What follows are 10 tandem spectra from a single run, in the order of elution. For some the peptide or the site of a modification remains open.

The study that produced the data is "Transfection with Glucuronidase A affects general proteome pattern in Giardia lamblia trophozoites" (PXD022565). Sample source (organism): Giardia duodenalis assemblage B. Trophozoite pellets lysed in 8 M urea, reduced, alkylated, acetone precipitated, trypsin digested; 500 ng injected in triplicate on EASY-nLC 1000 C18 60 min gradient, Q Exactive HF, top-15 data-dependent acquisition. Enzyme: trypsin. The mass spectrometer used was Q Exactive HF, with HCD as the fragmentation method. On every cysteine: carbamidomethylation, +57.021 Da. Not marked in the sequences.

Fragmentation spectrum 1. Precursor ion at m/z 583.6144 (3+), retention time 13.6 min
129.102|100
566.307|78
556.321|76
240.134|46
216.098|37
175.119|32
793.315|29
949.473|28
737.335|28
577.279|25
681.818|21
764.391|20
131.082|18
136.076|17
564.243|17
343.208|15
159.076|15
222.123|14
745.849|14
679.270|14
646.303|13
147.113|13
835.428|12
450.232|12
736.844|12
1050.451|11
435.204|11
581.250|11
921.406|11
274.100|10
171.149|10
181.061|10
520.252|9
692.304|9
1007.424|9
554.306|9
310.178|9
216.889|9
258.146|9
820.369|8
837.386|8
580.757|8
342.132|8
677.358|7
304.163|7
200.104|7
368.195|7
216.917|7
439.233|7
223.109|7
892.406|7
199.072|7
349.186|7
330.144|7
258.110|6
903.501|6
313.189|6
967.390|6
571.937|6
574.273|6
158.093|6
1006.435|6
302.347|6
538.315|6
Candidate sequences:
  EKQALQEKNDEMER isolated at M+1, 99%
Calculated mass: 1746.8207 Da | Matched intensity: 34% | From protein: Chromosome Segregation Family protein (QR46_2645, A0A132NTF7) | Stretches of unproven order: E1-K2, L5-Q6
Peaks accounted for:
| m/z | ion |
|---|---|
| 175.119 | y(1) |
| 304.163 | y(2) |
| 435.204 | y(3) |
| 564.243 | y(4) |
| 679.270 | y(5) |
| 793.315 | y(6) |
| 921.406 | y(7) |
| 1050.451 | y(8) |
| 646.303 | y(10)++ |
| 681.818 | y(11)++ |
| 745.849 | y(12)++ |
| 258.146 | b(2) |
| 158.093 | y(1)-NH3 |
| 580.757 | y(9)-H2O++ |
| 581.250 | y(9)-NH3++ |
| 736.844 | y(12)-H2O++ |
| 737.335 | y(12)-NH3++ |
| 240.134 | b(2)-H2O |
| 368.195 | b(3)-H2O |
| 439.233 | b(4)-H2O |
| 577.279 | precursor-H2O+++ |
| 313.189 | internal QAL |

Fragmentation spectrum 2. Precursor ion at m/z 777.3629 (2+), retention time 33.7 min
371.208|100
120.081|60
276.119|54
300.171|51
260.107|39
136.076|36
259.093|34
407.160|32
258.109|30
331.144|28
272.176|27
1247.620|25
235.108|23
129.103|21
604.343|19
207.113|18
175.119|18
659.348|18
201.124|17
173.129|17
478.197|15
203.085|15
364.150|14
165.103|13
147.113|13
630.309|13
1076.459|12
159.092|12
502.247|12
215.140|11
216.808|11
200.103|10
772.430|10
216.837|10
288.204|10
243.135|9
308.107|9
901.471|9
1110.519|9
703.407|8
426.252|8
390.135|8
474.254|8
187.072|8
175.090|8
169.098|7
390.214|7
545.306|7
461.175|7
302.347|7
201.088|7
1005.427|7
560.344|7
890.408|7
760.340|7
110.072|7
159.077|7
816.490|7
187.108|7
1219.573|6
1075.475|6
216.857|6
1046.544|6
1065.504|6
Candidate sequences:
  DAFGNM[Oxidation]EINGAELR isolated at M+1, 90%
Calculated mass: 1551.6988 Da | Matched intensity: 14% | Stretches of unproven order: D1-A2, G4-M6, G10-E12
Peaks accounted for:
| m/z | ion |
|---|---|
| 175.119 | y(1) |
| 288.204 | y(2) |
| 545.306 | y(5) |
| 659.348 | y(6) |
| 772.430 | y(7) |
| 901.471 | y(8) |
| 1219.573 | y(11) |
| 187.072 | b(2) |
| 159.077 | a(2) |
| 120.081 | imm. F |

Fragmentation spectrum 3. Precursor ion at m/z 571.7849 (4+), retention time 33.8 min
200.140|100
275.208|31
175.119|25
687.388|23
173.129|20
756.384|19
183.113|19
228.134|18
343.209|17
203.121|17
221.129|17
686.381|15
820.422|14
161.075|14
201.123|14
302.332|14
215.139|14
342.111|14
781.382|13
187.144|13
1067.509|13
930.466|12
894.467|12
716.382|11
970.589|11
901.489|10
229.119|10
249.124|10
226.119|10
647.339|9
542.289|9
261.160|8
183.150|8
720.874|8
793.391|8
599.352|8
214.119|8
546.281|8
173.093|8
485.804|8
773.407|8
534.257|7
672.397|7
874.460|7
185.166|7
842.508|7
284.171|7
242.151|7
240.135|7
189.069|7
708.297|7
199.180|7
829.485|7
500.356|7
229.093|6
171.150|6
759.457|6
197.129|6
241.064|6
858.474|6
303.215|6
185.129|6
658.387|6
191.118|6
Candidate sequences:
  NIGMNNGAAFLIHHACTADKK isolated at M+1, 85%
Calculated mass: 2282.1048 Da | Matched intensity: 31% | Stretches of unproven order: N1-I2, G3-N6, G7-A8, C16-D19
Peaks accounted for:
| m/z | ion |
|---|---|
| 275.208 | y(2) |
| 793.391 | y(7) |
| 1067.509 | y(9) |
| 534.257 | y(9)++ |
| 647.339 | y(11)++ |
| 720.874 | y(12)++ |
| 756.384 | y(13)++ |
| 820.422 | y(15)++ |
| 228.134 | b(2) |
| 781.382 | b(15)++ |
| 200.140 | a(2) |

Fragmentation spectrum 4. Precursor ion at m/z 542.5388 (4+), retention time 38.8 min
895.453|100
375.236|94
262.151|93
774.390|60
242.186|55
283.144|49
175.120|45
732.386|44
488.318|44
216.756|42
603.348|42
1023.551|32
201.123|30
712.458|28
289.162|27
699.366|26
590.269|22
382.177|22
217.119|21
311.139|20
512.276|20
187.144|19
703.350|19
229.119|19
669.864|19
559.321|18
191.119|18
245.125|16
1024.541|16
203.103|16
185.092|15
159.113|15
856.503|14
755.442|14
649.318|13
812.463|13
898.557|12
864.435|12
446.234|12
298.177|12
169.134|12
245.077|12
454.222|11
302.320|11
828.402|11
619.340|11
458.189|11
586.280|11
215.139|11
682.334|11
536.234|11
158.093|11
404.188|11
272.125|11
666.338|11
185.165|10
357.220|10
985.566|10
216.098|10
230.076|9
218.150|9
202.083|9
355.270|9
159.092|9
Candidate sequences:
  LKLDNDETTLKYEDLISR isolated at M+1, 99%
Calculated mass: 2165.1216 Da | Matched intensity: 59% | Stretches of unproven order: L1-K2, D4-D6, T9-L10
Peaks accounted for:
| m/z | ion |
|---|---|
| 175.120 | y(1) |
| 262.151 | y(2) |
| 375.236 | y(3) |
| 488.318 | y(4) |
| 603.348 | y(5) |
| 732.386 | y(6) |
| 895.453 | y(7) |
| 1023.551 | y(8) |
| 512.276 | y(8)++ |
| 619.340 | y(10)++ |
| 669.864 | y(11)++ |
| 242.186 | b(2) |
| 355.270 | b(3) |
| 699.366 | b(6) |
| 828.402 | b(7) |
| 158.093 | y(1)-NH3 |
| 245.125 | y(2)-NH3 |
| 357.220 | y(3)-H2O |
| 169.134 | b(3)-H2O++ |
| 682.334 | b(6)-NH3 |
| 185.092 | internal TT-H2O |
| 187.144 | internal TL-CO |
| 201.123 | internal IS |
| 202.083 | internal DN-CO |
| 203.103 | internal TT |
| 215.139 | internal TL |
| 229.119 | internal LD |
| 230.076 | internal DN |
| 245.077 | internal DE |
| 458.189 | internal LDND |
| 536.234 | internal KYED |

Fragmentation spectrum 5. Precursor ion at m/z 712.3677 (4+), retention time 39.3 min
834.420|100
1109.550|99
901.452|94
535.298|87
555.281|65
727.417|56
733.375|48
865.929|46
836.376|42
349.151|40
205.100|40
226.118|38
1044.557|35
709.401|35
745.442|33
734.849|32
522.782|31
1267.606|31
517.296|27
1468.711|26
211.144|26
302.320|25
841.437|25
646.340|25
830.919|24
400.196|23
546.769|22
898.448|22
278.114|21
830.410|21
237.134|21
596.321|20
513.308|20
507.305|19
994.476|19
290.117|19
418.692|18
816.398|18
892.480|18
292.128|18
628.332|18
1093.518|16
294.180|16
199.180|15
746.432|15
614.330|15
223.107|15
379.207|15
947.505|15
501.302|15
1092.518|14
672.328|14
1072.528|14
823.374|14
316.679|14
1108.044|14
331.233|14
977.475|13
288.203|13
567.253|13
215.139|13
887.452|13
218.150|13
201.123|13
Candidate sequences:
  GLAHGVPIFSGQAASHEAAPITSEADLAK isolated at M+1, 99%
Calculated mass: 2844.4406 Da | Matched intensity: 47% | Stretches of unproven order: G1-H4, G5-V6, S10-E17, A25-D26, A28-K29
Peaks accounted for:
| m/z | ion |
|---|---|
| 218.150 | y(2) |
| 331.233 | y(3) |
| 517.296 | y(5) |
| 646.340 | y(6) |
| 733.375 | y(7) |
| 834.420 | y(8) |
| 947.505 | y(9) |
| 1044.557 | y(10) |
| 522.782 | y(10)++ |
| 977.475 | y(20)++ |
| 379.207 | b(4) |
| 535.298 | b(6) |
| 316.679 | b(7)++ |
| 745.442 | b(8) |
| 830.410 | b(17)++ |
| 865.929 | b(18)++ |
| 901.452 | b(19)++ |
| 201.123 | y(2)-NH3 |
| 628.332 | y(6)-H2O |
| 816.398 | y(8)-H2O |
| 727.417 | b(8)-H2O |
| 507.305 | a(6) |
| 211.144 | internal PI |
| 215.139 | internal IT |
| 292.128 | internal FSG |
| 830.919 | b(17)++ 13C |

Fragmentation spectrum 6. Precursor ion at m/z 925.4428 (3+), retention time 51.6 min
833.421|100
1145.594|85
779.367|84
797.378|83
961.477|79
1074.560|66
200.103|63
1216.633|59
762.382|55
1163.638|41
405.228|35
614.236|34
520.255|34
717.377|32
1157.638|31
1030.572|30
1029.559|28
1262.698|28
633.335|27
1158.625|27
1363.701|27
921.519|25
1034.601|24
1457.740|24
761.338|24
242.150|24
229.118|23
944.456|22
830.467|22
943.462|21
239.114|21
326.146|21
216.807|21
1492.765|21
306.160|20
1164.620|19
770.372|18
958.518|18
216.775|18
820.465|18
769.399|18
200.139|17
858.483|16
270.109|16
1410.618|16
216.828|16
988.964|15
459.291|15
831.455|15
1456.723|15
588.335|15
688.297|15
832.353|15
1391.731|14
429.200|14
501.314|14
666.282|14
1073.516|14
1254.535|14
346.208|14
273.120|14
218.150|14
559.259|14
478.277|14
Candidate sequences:
  THSPSSSIPDGSEQFAALQAELDVMR isolated at M+1, 99%
Calculated mass: 2772.3025 Da | Matched intensity: 57% | Stretches of unproven order: T1-H2, P4-I8, P9-Q14, M25-R26
Peaks accounted for:
| m/z | ion |
|---|---|
| 306.160 | y(2) |
| 405.228 | y(3) |
| 520.255 | y(4) |
| 633.335 | y(5) |
| 762.382 | y(6) |
| 833.421 | y(7) |
| 961.477 | y(8) |
| 1074.560 | y(9) |
| 1145.594 | y(10) |
| 1216.633 | y(11) |
| 1363.701 | y(12) |
| 988.964 | y(18)++ |
| 239.114 | b(2) |
| 326.146 | b(3) |
| 797.378 | b(8) |
| 1410.618 | b(14) |
| 943.462 | y(8)-H2O |
| 944.456 | y(8)-NH3 |
| 666.282 | b(7)-H2O |
| 779.367 | b(8)-H2O |
| 200.103 | internal QA |
| 229.118 | internal LD |
| 242.150 | internal LQ |
| 270.109 | internal PDG |
| 429.200 | internal AELD |

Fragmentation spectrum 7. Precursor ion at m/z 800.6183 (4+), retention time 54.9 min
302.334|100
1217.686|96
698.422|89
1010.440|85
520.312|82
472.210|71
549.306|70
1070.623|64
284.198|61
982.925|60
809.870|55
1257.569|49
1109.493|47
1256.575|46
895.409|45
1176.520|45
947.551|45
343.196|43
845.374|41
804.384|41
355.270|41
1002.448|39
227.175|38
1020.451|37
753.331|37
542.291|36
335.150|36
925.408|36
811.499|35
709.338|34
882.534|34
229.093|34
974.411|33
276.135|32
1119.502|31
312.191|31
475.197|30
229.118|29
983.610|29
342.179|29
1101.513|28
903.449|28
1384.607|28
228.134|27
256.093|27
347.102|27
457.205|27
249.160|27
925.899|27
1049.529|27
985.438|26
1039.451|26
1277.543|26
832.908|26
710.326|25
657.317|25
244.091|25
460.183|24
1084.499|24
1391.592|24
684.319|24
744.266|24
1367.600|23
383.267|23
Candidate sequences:
  TVNNLDFSEVIDCALNNTGFENEKHCR isolated at M+3, 99%
Calculated mass: 3195.4350 Da | Matched intensity: 30% | Stretches of unproven order: T1-N4, S8-E9, C13-A14, N17-T18, F20-K24, C26-R27
Peaks accounted for:
| m/z | ion |
|---|---|
| 335.150 | y(2) |
| 472.210 | y(3) |
| 1119.502 | y(8) |
| 1176.520 | y(9) |
| 1391.592 | y(11) |
| 753.331 | y(12)++ |
| 809.870 | y(13)++ |
| 925.408 | y(15)++ |
| 982.925 | y(16)++ |
| 1039.451 | y(17)++ |
| 1384.607 | y(23)++ |
| 542.291 | b(5) |
| 657.317 | b(6) |
| 804.384 | b(7) |
| 1020.451 | b(9) |
| 974.411 | y(16)-NH3++ |
| 1002.448 | b(9)-H2O |
| 1101.513 | b(10)-H2O |
| 347.102 | internal DCA |
| 457.205 | internal NNLD |
| 460.183 | internal IDCA |

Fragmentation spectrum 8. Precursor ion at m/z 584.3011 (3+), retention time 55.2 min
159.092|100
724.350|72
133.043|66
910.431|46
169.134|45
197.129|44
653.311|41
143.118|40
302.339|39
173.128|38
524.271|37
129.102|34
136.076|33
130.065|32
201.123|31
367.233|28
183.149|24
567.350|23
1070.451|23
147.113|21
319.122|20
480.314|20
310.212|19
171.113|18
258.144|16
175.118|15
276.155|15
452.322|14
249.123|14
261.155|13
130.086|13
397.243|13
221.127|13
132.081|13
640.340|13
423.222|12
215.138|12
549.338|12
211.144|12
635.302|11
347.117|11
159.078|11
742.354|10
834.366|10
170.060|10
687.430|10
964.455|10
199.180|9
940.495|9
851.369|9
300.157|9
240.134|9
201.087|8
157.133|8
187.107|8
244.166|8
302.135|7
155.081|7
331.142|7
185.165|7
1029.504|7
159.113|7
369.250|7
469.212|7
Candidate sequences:
  LSPVLGICWAETFEK isolated at M+1, 99%
Calculated mass: 1748.8807 Da | Matched intensity: 71% | Stretches of unproven order: L1-S2, P3-V4, L5-G6
Peaks accounted for:
| m/z | ion |
|---|---|
| 147.113 | y(1) |
| 276.155 | y(2) |
| 423.222 | y(3) |
| 524.271 | y(4) |
| 653.311 | y(5) |
| 724.350 | y(6) |
| 910.431 | y(7) |
| 1070.451 | y(8) |
| 201.123 | b(2) |
| 397.243 | b(4) |
| 567.350 | b(6) |
| 129.102 | y(1)-H2O |
| 130.086 | y(1)-NH3 |
| 258.144 | y(2)-H2O |
| 635.302 | y(5)-H2O |
| 549.338 | b(6)-H2O |
| 173.128 | a(2) |
| 369.250 | a(4) |
| 143.118 | internal LG-CO |
| 169.134 | internal PV-CO |
| 171.113 | internal LG |
| 197.129 | internal PV |
| 201.087 | internal AE |
| 221.127 | internal TF-CO |
| 249.123 | internal TF |
| 302.135 | internal AET |
| 310.212 | internal PVL |
| 319.122 | internal CW-CO |
| 331.142 | internal GIC |
| 347.117 | internal CW |
| 367.233 | internal PVLG |
| 480.314 | internal PVLGI |
| 133.043 | imm. C(cam) |
| 159.092 | imm. W |

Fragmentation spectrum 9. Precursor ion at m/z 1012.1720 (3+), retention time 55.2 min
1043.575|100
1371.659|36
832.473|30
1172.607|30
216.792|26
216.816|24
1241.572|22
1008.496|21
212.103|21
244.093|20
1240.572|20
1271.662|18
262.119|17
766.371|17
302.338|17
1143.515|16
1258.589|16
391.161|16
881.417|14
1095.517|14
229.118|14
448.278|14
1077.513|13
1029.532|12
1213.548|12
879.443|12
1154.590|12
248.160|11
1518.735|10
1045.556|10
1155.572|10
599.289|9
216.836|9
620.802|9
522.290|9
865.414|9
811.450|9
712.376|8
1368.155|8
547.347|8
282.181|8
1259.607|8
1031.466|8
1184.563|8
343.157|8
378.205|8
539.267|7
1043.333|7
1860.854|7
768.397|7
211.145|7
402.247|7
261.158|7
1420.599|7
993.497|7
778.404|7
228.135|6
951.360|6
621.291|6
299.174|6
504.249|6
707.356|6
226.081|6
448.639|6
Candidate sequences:
  DILASHEIESYLFNEVEPNPSTVTVTK isolated at M+2, 60%
  DILASHEIESYLFN[Deamidated]EVEPNPSTVTVTK isolated at M+1, 40%
Either deamidation, or the instrument picked a heavier isotope.
Peaks accounted for, taking the likeliest candidate:
| m/z | ion |
|---|---|
| 248.160 | y(2) |
| 448.278 | y(4) |
| 547.347 | y(5) |
| 832.473 | y(8) |
| 1043.575 | y(10) |
| 522.290 | y(10)++ |
| 1172.607 | y(11) |
| 1271.662 | y(12) |
| 1077.513 | y(19)++ |
| 229.118 | b(2) |
| 766.371 | b(7) |
| 879.443 | b(8) |
| 1008.496 | b(9) |
| 1095.517 | b(10) |
| 1258.589 | b(11) |
| 1371.659 | b(12) |
| 1518.735 | b(13) |
| 881.417 | b(15)++ |
| 1154.590 | y(11)-H2O |
| 1155.572 | y(11)-NH3 |
| 539.267 | b(10)-H2O++ |
| 1240.572 | b(11)-H2O |
| 620.802 | b(11)-H2O++ |
| 1184.563 | b(21)-NH3++ |
| 212.103 | internal PN |
| 226.081 | internal NE-H2O |
| 244.093 | internal NE |
| 261.158 | internal LF |
| 262.119 | internal FN |
| 343.157 | internal NEV |
| 391.161 | internal FNE |
| 1241.572 | b(11)-H2O 13C |

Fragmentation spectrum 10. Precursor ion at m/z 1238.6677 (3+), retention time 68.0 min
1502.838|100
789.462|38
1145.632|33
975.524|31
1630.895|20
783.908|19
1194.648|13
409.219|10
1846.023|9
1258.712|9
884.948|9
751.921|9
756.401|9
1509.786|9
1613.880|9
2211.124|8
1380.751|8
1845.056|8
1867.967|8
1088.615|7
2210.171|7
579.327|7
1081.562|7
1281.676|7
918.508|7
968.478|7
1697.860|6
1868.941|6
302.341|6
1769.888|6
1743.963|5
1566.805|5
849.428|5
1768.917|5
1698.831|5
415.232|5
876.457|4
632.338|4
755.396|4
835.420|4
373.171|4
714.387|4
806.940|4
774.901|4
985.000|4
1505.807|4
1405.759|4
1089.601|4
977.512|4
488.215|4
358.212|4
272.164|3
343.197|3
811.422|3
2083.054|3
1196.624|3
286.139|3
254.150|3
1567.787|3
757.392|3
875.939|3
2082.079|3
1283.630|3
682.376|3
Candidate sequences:
  VDVTANRPDILSVEGMAVTLQPFLGLGEPLGLYAR isolated at M+2, 99%
Calculated mass: 3710.9706 Da | Matched intensity: 80% | Stretches of unproven order: V1-A5, N6-R7, P8-D9, P22-F23, P29-L30, G31-L32, Y33-R35
Peaks accounted for:
| m/z | ion |
|---|---|
| 409.219 | y(3) |
| 579.327 | y(5) |
| 789.462 | y(7) |
| 918.508 | y(8) |
| 975.524 | y(9) |
| 1088.615 | y(10) |
| 1145.632 | y(11) |
| 1258.712 | y(12) |
| 1502.838 | y(14) |
| 751.921 | y(14)++ |
| 1630.895 | y(15) |
| 1743.963 | y(16) |
| 1613.880 | y(30)++ |
| 756.401 | b(7) |
| 968.478 | b(9) |
| 1081.562 | b(10) |
| 1194.648 | b(11) |
| 1281.676 | b(12) |
| 1380.751 | b(13) |
| 1509.786 | b(14) |
| 755.396 | b(14)++ |
| 1566.805 | b(15) |
| 783.908 | b(15)++ |
| 1697.860 | b(16) |
| 849.428 | b(16)++ |
| 884.948 | b(17)++ |
| 1867.967 | b(18) |
| 985.000 | b(19)++ |
| 2082.079 | b(20) |
| 2210.171 | b(21) |
| 806.940 | y(15)-H2O++ |
| 632.338 | b(12)-H2O++ |
| 774.901 | b(15)-H2O++ |
| 875.939 | b(17)-H2O++ |
| 286.139 | internal VEG |
| 343.197 | internal TLQ |
| 358.212 | internal PFL |
| 373.171 | internal SVEG |
| 415.232 | internal PFLG |